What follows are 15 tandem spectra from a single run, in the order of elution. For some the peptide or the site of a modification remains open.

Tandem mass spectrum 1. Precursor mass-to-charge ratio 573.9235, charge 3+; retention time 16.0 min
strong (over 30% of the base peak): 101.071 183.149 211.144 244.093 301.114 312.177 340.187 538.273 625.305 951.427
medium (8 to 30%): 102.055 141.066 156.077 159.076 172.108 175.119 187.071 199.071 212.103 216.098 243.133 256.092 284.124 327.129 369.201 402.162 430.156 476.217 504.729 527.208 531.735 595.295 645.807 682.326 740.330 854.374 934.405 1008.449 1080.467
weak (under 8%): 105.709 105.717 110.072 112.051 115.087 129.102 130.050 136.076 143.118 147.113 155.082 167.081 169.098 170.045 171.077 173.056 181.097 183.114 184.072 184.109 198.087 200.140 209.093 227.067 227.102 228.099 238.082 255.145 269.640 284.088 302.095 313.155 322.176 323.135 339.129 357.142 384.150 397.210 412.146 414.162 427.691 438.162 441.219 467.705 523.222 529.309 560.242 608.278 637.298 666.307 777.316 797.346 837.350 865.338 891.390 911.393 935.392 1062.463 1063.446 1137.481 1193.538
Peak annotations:
175.119	y1+
312.177	y2+
441.219	y3+
538.273	y4+
269.640	y4++
625.305	y5+
313.155	y5++
740.330	y6+
854.374	y7+
427.691	y7++
951.427	y8+
476.217	y8++
1080.467	y9+
645.807	y11++
244.093	b2+
301.114	b3+
430.156	b4+
527.208	b5+
608.278	y5-NH3+
837.350	y7-NH3+
934.405	y8-NH3+
467.705	y8-NH3++
1062.463	y9-H2O+
1063.446	y9-NH3+
531.735	y9-H2O++
637.298	y11-NH3++
412.146	b4-H2O+
101.071	a1+
216.098	a2+
402.162	a4+
159.076	internal GE-CO
173.056	internal DG
183.149	internal PL-CO
184.109	internal PN-CO
187.071	internal GE
209.093	internal EP-H2O
211.144	internal PL
212.103	internal PN
227.102	internal EP
243.133	internal LE
284.124	internal GEP
322.176	internal EPL-H2O
327.129	internal PND
340.187	internal EPL
397.210	internal GEPL
414.162	internal PNDS
666.307	internal PLEPND
102.055	imm(E)
110.072	imm(H)
Likeliest peptide: [Carbamidomethyl]-ADGEPLEPNDSPEHR (moderate)

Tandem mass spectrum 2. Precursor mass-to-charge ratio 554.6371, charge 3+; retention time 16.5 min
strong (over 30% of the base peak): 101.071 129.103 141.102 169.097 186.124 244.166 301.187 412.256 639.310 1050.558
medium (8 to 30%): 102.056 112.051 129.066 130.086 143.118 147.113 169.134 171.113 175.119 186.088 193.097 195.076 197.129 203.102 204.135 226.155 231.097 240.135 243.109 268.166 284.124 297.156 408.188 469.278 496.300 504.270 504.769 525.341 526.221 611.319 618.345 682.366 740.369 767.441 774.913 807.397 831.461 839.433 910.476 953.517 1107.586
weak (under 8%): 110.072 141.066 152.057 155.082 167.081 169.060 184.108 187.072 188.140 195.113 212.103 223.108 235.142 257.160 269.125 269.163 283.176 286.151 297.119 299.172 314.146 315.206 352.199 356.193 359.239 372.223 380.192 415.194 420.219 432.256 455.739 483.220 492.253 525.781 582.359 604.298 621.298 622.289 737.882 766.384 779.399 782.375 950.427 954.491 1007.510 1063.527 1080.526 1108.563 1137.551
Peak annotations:
147.113	y1+
244.166	y2+
315.206	y3+
412.256	y4+
525.341	y5+
767.441	y8+
953.517	y10+
1050.558	y11+
525.781	y11++
618.345	y12++
682.366	y14++
774.913	y16++
171.113	b2+
299.172	b3+
356.193	b4+
1137.551	b12+
129.103	y1-H2O+
130.086	y1-NH3+
226.155	y2-H2O+
737.882	y15-NH3++
143.118	a2+
243.109	internal GQG
284.124	internal PGE
314.146	internal GQGA
101.071	imm(Q)
102.056	imm(E)
Likeliest peptide: IGQGAK[Carbamidomethyl]PGEGGQLPAPK (moderate)

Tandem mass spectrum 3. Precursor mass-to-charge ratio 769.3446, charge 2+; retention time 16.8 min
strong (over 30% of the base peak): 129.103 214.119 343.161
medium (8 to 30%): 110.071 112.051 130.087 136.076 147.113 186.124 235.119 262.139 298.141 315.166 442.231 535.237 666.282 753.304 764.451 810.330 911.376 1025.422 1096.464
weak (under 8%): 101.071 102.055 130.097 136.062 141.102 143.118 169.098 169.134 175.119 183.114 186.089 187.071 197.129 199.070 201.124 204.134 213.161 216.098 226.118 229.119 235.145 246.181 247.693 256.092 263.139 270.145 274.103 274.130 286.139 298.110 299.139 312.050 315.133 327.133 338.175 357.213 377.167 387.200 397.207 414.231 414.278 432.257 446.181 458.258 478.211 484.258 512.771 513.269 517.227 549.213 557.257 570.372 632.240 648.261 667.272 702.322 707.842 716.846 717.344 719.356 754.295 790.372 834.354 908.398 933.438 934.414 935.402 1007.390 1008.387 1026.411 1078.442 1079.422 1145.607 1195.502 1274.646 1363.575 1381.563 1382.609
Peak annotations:
147.113	y1+
262.139	y2+
377.167	y3+
478.211	y4+
535.237	y5+
666.282	y6+
753.304	y7+
810.330	y8+
911.376	y9+
1025.422	y10+
1096.464	y11+
214.119	b2+
343.161	b3+
442.231	b4+
513.269	b5+
130.087	y1-NH3+
517.227	y5-H2O+
648.261	y6-H2O+
1008.387	y10-NH3+
1078.442	y11-H2O+
1079.422	y11-NH3+
1363.575	y14-H2O+
129.103	a1+
186.124	a2+
315.166	a3+
186.089	internal AN
187.071	internal GE
201.124	internal EV-CO
216.098	internal NT
229.119	internal EV
256.092	internal GTD-H2O
274.103	internal GTD
286.139	internal GEV
102.055	imm(E)
Likeliest peptide: [Carbamidomethyl]-VGEVANTGSMGTDDK (moderate)

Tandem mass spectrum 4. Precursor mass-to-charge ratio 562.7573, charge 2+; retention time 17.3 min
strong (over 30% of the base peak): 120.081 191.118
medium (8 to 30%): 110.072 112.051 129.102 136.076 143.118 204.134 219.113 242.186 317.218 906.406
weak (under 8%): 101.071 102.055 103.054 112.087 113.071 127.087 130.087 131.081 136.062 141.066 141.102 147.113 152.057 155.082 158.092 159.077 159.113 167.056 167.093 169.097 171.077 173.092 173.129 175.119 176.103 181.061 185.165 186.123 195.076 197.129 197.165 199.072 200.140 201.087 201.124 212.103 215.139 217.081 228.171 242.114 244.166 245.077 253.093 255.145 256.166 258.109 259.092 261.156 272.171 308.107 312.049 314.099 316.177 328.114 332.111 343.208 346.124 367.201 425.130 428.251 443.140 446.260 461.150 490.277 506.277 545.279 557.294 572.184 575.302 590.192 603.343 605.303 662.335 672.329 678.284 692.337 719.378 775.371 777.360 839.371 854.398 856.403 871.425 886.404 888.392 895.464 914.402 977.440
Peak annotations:
147.113	y1+
446.260	y3+
575.302	y4+
662.335	y5+
777.360	y6+
906.406	y7+
977.440	y8+
219.113	b2+
129.102	y1-H2O+
130.087	y1-NH3+
242.186	y2-H2O+
428.251	y3-H2O+
557.294	y4-H2O+
888.392	y7-H2O+
191.118	a2+
173.092	internal AE-CO
199.072	internal SE-H2O
201.087	internal AE
217.081	internal SE
245.077	internal ED
314.099	internal EDS-H2O
332.111	internal EDS
461.150	internal EDSE
102.055	imm(E)
120.081	imm(F)
Likeliest peptide: FAEDSEE[Carbamidomethyl]LK (low)

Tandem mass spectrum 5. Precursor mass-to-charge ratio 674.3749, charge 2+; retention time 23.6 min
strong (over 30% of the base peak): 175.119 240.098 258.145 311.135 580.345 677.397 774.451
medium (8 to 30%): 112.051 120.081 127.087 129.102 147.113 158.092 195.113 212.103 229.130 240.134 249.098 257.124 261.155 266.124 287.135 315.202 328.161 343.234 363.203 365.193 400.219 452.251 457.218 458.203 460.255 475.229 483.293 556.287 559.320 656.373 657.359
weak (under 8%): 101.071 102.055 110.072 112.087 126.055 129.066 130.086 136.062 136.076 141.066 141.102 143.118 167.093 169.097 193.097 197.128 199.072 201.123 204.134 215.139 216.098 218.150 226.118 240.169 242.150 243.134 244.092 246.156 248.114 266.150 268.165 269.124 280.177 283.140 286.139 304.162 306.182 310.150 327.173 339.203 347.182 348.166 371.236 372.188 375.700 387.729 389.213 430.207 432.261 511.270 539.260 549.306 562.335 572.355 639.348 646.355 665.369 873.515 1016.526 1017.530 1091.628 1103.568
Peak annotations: none
Likeliest peptide: unidentified

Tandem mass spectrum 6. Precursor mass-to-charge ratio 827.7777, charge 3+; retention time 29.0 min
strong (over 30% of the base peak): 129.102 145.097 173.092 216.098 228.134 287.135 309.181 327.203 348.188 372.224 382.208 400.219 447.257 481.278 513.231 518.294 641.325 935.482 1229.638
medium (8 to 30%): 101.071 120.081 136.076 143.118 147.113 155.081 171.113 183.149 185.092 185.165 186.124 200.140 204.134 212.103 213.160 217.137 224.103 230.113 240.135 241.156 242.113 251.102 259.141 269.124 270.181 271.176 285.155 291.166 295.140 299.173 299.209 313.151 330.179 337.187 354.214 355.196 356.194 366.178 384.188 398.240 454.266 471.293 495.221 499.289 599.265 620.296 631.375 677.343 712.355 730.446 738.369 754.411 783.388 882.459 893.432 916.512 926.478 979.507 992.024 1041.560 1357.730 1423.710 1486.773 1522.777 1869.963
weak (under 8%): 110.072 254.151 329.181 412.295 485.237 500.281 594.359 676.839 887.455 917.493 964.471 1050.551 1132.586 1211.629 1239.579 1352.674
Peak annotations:
147.113	y1+
204.134	y2+
291.166	y3+
348.188	y4+
447.257	y5+
518.294	y6+
631.375	y7+
730.446	y8+
916.512	y10+
1132.586	y12+
1229.638	y13+
1357.730	y14+
1486.773	y15+
1869.963	y20+
935.482	y20++
992.024	y21++
1041.560	y22++
173.092	b2+
230.113	b3+
287.135	b4+
400.219	b5+
499.289	b6+
129.102	y1-H2O+
186.124	y2-H2O+
330.179	y4-H2O+
500.281	y6-H2O+
1211.629	y13-H2O+
926.478	y20-H2O++
155.081	b2-H2O+
212.103	b3-H2O+
269.124	b4-H2O+
382.208	b5-H2O+
481.278	b6-H2O+
594.359	b7-H2O+
145.097	a2+
259.141	a4+
372.224	a5+
471.293	a6+
143.118	internal GI-CO
171.113	internal GI
185.092	internal PS
185.165	internal IV-CO
213.160	internal IV
216.098	internal GSA
224.103	internal PGS-H2O
228.134	internal GGI
242.113	internal PGS
270.181	internal GIV
299.173	internal AGGI
313.151	internal PGSA
327.203	internal GGIV
329.181	internal AEK
337.187	internal EKP-H2O
355.196	internal EKP
384.188	internal PGSAA
513.231	internal PGSAAE
599.265	internal PSEGEV
Likeliest peptide: TAGGIVLPGSAAEKPSEGEVLAVGSGK (very high)
Elemental formula: C107H181N29O38

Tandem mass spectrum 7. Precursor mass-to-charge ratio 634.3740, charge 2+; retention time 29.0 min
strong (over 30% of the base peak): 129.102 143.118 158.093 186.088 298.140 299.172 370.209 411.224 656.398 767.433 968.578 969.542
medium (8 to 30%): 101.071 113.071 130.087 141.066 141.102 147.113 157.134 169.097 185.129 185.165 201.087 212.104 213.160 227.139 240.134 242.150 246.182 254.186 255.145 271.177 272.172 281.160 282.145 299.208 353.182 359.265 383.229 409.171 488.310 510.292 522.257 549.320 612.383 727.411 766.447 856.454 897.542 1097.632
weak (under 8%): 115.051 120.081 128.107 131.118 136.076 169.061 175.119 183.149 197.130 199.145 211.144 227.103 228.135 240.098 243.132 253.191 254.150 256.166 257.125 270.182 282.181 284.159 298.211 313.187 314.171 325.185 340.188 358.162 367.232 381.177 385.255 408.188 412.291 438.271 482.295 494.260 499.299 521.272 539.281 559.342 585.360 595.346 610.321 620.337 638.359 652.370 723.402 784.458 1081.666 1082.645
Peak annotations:
147.113	y1+
246.182	y2+
359.265	y3+
488.310	y4+
559.342	y5+
656.398	y6+
784.458	y7+
897.542	y8+
968.578	y9+
1081.666	y10+
186.088	b2+
299.172	b3+
370.209	b4+
129.102	y1-H2O+
130.087	y1-NH3+
766.447	y7-H2O+
767.433	y7-NH3+
169.061	b2-NH3+
281.160	b3-H2O+
282.145	b3-NH3+
353.182	b4-NH3+
158.093	a2+
271.177	a3+
256.166	internal ALA
298.140	internal PAE
298.211	internal LAL
313.187	internal ALQ
314.171	internal AEI
411.224	internal PAEI
510.292	internal PAEIV
101.071	imm(Q)
Likeliest peptide: NALALQPAEIVK as its M+1 isotope (very high)
Elemental formula: C57H99N15O17 | Protein: NADH-quinone oxidoreductase subunit F (A1356_08810, A0A291IN71)

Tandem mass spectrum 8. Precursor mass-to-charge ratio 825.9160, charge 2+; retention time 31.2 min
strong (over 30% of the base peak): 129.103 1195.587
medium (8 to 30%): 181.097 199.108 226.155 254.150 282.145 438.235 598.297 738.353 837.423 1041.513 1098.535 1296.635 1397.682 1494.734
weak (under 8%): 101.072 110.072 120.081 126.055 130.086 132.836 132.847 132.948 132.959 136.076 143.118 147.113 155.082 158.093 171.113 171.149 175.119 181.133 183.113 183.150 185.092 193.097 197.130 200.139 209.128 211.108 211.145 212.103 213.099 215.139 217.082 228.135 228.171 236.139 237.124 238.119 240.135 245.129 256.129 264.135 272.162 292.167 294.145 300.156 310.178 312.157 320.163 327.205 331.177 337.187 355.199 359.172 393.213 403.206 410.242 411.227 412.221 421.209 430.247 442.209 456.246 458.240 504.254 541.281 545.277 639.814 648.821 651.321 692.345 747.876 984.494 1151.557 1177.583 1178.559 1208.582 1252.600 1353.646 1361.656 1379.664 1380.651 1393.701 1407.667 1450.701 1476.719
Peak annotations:
175.119	y1+
403.206	y4+
504.254	y5+
651.321	y6+
738.353	y7+
837.423	y8+
984.494	y9+
1041.513	y10+
1098.535	y11+
1195.587	y12+
598.297	y12++
1296.635	y13+
648.821	y13++
1397.682	y14+
1494.734	y15+
747.876	y15++
254.150	b2+
355.199	b3+
456.246	b4+
1476.719	b15+
158.093	y1-NH3+
1177.583	y12-H2O+
1178.559	y12-NH3+
639.814	y13-H2O++
1379.664	y14-H2O+
1380.651	y14-NH3+
236.139	b2-H2O+
337.187	b3-H2O+
438.235	b4-H2O+
129.103	a1+
226.155	a2+
327.205	a3+
155.082	internal PG
171.113	internal PT-CO
181.097	internal PT-H2O
199.108	internal PT
212.103	internal PGG
238.119	internal TPG-H2O
256.129	internal TPG
282.145	internal PTT-H2O
300.156	internal PTT
359.172	internal PGGF
458.240	internal PGGFV
545.277	internal PGGFVS
120.081	imm(F)
Likeliest peptide: [Carbamidomethyl]-VPTTPGGFVSFTGGNR (low)

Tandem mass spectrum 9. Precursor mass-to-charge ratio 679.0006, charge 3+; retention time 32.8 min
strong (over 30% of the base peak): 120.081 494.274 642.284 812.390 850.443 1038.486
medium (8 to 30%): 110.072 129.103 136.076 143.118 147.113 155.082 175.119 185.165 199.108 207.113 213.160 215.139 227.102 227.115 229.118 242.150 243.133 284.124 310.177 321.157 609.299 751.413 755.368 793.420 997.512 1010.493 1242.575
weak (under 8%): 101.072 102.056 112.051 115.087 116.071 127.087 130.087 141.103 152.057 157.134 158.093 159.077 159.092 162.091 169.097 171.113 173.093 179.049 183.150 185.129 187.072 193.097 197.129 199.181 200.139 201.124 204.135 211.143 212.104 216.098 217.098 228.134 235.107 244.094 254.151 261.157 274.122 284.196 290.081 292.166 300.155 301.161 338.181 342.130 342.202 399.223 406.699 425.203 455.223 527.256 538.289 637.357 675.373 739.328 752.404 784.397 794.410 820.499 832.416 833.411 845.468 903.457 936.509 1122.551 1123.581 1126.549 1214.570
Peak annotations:
175.119	y1+
338.181	y2+
494.274	y4+
609.299	y5+
793.420	y7+
850.443	y8+
997.512	y9+
1126.549	y10+
301.161	b2+
527.256	b4+
642.284	b5+
755.368	b6+
812.390	b7+
406.699	b7++
455.223	b8++
1038.486	b9+
1242.575	b11+
158.093	y1-NH3+
321.157	y2-NH3+
833.411	y8-NH3+
784.397	a7+
1010.493	a9+
127.087	internal GP-CO
143.118	internal LG-CO
155.082	internal GP
157.134	internal LA-CO
159.077	internal AD-CO
171.113	internal LG
185.129	internal LA
187.072	internal AD
199.108	internal PE-CO
201.124	internal DL-CO
227.102	internal PE
229.118	internal DL
242.150	internal GLA
244.094	internal ADG
284.124	internal GPE
300.155	internal LAD
342.130	internal PED
102.056	imm(E)
120.081	imm(F)
136.076	imm(Y)
Likeliest peptide: [Carbamidomethyl]-SRPEDLGPEFGLADGVYR (moderate)

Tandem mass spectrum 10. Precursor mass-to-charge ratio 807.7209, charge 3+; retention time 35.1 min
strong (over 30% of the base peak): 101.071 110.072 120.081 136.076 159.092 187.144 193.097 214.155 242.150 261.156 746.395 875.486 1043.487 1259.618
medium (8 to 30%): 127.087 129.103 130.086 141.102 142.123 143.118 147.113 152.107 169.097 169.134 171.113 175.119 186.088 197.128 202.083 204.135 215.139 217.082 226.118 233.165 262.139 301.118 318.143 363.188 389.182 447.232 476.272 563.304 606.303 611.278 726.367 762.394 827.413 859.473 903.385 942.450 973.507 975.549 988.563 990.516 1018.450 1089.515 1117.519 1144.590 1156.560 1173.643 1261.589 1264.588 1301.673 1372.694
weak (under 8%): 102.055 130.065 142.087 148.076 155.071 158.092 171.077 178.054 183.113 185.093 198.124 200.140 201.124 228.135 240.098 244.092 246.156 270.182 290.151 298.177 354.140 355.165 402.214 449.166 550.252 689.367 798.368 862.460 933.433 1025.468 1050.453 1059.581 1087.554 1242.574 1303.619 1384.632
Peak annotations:
147.113	y1+
262.139	y2+
363.188	y3+
476.272	y4+
563.304	y5+
726.367	y6+
827.413	y7+
942.450	y8+
1043.487	y9+
1156.560	y10+
215.139	b2+
798.368	b7+
1018.450	b9+
1117.519	b10+
1264.588	b11+
129.103	y1-H2O+
130.086	y1-NH3+
1025.468	y9-H2O+
197.128	b2-H2O+
298.177	b3-H2O+
550.252	b10-H2O++
187.144	a2+
1089.515	a10+
354.140	internal TDH
102.055	imm(E)
110.072	imm(H)
120.081	imm(F)
136.076	imm(Y)
Likeliest peptide: LTTETDHYGVFLTDTYSLTDK as its M+1 isotope (very high)
Elemental formula: C108H162N24O39

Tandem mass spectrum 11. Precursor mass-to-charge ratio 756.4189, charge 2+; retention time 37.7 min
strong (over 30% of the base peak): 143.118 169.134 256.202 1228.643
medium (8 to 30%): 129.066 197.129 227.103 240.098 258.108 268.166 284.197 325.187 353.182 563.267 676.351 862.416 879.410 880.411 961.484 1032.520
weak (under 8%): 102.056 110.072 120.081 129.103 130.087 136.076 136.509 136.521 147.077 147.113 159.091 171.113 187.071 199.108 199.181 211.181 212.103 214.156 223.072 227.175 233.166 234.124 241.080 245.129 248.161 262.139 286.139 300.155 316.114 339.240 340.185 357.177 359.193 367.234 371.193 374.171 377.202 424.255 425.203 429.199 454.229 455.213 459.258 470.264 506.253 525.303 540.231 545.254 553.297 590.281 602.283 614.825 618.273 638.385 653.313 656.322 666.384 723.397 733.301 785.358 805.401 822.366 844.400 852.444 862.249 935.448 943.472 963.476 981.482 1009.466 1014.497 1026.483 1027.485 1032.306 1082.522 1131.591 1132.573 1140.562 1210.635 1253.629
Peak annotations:
147.113	y1+
248.161	y2+
377.202	y3+
563.267	y5+
676.351	y6+
805.401	y7+
862.416	y8+
961.484	y9+
1032.520	y10+
1131.591	y11+
1228.643	y12+
614.825	y12++
171.113	b1+
284.197	b2+
129.103	y1-H2O+
130.087	y1-NH3+
359.193	y3-H2O+
545.254	y5-H2O+
844.400	y8-H2O+
943.472	y9-H2O+
1210.635	y12-H2O+
143.118	a1+
256.202	a2+
169.134	internal PV-CO
187.071	internal GE
197.129	internal PV
268.166	internal PVA
286.139	internal VGE
300.155	internal GEL
316.114	internal GEE
357.177	internal AVGE
367.234	internal PVAV
424.255	internal PVAVG
429.199	internal ELGE
553.297	internal PVAVGE
102.056	imm(E)
Likeliest peptide: [Carbamidomethyl]-LLPVAVGELGEETK (high)
Elemental formula: C67H114N16O23 | Protein: ATP synthase gamma chain (atpG, A0AA91DCS9)

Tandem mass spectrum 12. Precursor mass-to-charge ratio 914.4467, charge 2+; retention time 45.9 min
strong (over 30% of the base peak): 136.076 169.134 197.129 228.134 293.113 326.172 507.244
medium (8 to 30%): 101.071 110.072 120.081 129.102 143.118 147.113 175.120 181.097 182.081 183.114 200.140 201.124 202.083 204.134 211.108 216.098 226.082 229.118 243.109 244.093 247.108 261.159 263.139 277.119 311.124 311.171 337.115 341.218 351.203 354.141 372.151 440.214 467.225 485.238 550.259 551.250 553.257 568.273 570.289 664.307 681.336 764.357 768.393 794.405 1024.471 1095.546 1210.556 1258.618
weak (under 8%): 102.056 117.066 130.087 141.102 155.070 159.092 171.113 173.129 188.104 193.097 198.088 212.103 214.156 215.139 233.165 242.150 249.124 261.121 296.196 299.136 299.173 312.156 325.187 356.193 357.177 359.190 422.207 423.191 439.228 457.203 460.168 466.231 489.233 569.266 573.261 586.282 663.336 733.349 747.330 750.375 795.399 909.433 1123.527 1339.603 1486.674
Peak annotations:
147.113	y1+
204.134	y2+
351.203	y3+
466.231	y4+
553.257	y5+
794.405	y7+
909.433	y8+
1123.527	y10+
1210.556	y11+
1339.603	y12+
1486.674	y13+
228.134	b2+
341.218	b3+
129.102	y1-H2O+
130.087	y1-NH3+
211.108	b2-NH3+
200.140	a2+
357.177	internal DIQ
101.071	imm(Q)
102.056	imm(E)
120.081	imm(F)
Likeliest peptide: INIFESVDDIQSDFGK as its M+1 isotope (very high)
Elemental formula: C81H123N19O29

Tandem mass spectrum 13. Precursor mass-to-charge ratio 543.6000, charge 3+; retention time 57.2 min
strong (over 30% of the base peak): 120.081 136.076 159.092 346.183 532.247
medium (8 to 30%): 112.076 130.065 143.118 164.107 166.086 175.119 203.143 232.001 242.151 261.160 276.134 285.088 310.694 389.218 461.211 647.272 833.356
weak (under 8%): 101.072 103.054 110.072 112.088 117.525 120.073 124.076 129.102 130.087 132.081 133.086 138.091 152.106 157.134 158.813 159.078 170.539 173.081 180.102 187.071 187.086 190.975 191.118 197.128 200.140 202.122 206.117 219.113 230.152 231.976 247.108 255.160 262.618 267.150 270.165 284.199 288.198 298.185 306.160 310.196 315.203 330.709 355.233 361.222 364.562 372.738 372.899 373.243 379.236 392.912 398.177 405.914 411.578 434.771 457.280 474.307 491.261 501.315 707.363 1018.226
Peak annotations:
175.119	y1+
346.183	y3+
461.211	y4+
532.247	y5+
647.272	y6+
833.356	y7+
219.113	b2+
276.134	b3+
389.218	b4+
191.118	a2+
361.222	a4+
159.078	internal DA-CO
187.071	internal DA
242.151	internal AGL
261.160	internal LF
284.199	internal GLL
355.233	internal AGLL
112.088	imm(R-NH3)
120.081	imm(F)
159.092	imm(W)
Likeliest peptide: FAGLLFFWDAN[Deamidated]GNR (very high)
Elemental formula: C78H105N19O20

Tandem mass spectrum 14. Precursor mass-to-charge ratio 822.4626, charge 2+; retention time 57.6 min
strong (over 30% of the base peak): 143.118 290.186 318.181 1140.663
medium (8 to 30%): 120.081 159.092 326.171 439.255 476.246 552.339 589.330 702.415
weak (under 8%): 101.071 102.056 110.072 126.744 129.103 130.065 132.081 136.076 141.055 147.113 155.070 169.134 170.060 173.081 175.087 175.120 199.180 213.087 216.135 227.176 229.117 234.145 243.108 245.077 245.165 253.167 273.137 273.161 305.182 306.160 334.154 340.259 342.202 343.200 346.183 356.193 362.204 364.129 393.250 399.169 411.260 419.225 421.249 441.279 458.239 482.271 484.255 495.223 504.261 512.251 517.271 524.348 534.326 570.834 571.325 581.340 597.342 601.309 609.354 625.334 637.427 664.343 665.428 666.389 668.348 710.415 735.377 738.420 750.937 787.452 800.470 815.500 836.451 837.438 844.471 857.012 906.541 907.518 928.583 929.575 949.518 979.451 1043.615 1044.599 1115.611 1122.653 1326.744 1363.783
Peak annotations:
147.113	y1+
234.145	y2+
305.182	y3+
362.204	y4+
419.225	y5+
476.246	y6+
589.330	y7+
702.415	y8+
815.500	y9+
928.583	y10+
1043.615	y11+
1140.663	y12+
570.834	y12++
1326.744	y13+
318.181	b2+
504.261	b3+
601.309	b4+
129.103	y1-H2O+
216.135	y2-H2O+
458.239	y6-H2O+
571.325	y7-H2O+
343.200	y8-NH3++
1122.653	y12-H2O+
143.118	a1+
290.186	a2+
199.180	internal LI-CO
213.087	internal PD
227.176	internal LI
229.117	internal DL
243.108	internal GGGA
306.160	internal FW-CO
326.171	internal PDL
334.154	internal FW
340.259	internal LII
342.202	internal DLI
399.169	internal WPD
439.255	internal PDLI
512.251	internal WPDL
552.339	internal PDLII
665.428	internal PDLIIL
120.081	imm(F)
159.092	imm(W)
Likeliest peptide: [Carbamidomethyl]-LFWPDLIILGGGASK (moderate)

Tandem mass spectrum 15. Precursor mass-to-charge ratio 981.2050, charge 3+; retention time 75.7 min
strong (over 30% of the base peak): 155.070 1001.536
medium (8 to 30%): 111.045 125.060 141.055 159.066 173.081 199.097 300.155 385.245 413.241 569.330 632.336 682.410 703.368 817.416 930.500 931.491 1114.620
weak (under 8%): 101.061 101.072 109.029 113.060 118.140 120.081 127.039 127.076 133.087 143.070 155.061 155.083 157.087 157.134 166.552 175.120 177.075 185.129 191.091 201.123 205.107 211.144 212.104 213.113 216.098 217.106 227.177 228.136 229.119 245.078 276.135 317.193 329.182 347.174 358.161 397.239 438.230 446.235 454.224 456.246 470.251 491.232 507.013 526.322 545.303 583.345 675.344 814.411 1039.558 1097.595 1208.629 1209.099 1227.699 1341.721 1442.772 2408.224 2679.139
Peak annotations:
175.120	y1+
317.193	y3+
446.235	y4+
545.303	y5+
632.336	y6+
703.368	y7+
817.416	y8+
930.500	y9+
1001.536	y10+
1114.620	y11+
1227.699	y12+
185.129	b2+
300.155	b3+
413.241	b4+
526.322	b5+
583.345	b6+
682.410	b7+
1039.558	b10+
1097.595	y11-NH3+
157.134	a2+
385.245	a4+
329.182	internal TNL
347.174	internal AFQ
358.161	internal IDE
101.072	imm(Q)
120.081	imm(F)
Likeliest peptide: IADIIGVIDEIAFQTNLLALNASVEAAR as its M+1 isotope (high)
Elemental formula: C131H218N34O42

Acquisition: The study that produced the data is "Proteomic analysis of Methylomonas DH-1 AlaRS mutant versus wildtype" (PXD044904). Sample origin: Methylomonas sp. Cell lysate proteins (100 µg) in TEAB reduced with DTT, alkylated with IAA, trypsin-digested, desalted on Oasis HLB; nanoLC on PepMap C18 50 cm, 130 min gradient; Q Exactive Plus positive mode, data-dependent top 12. The sample: strain: DH-1; material: cells; medium: nitrate mineral salts medium with 20% methane. The enzyme used for digestion was trypsin. Acquisition: HCD on Q Exactive Plus.